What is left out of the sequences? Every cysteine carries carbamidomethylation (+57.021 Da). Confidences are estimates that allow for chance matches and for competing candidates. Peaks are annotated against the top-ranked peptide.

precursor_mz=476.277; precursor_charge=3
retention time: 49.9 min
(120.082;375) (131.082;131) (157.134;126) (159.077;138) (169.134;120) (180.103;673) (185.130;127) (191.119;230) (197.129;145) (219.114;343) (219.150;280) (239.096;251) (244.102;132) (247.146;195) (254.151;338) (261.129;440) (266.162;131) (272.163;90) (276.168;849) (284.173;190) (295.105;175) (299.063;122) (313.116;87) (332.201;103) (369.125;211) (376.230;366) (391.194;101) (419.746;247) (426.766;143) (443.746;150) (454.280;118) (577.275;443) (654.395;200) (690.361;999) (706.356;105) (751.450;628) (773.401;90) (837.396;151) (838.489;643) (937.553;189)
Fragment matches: 284.173 [y2], 454.280 [y4], 654.395 [y6], 751.450 [y7], 376.230 [y7²⁺], 838.489 [y8], 419.746 [y8²⁺], 937.553 [y9], 159.077 [b2], 272.163 [b3], 266.162 [y2-H2O], 254.151 [b3-H2O], 131.082 [a2], 332.201 [int LAF], 120.082 [imm F]
Putative IDs:
  GTLAFVSPSLAVHK (99%)
Modified residues: none
Protein: Transcriptional repressor p66-alpha (GATAD2A, Q86YP4)
Position in protein: 592-605
Precursor neutral mass: 1425.809 Da
Order not shown by the fragments: G1-T2, A4-F5, S9-L10, A11-V12, H13-K14

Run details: This one is from Homo sapiens. These are HCD spectra.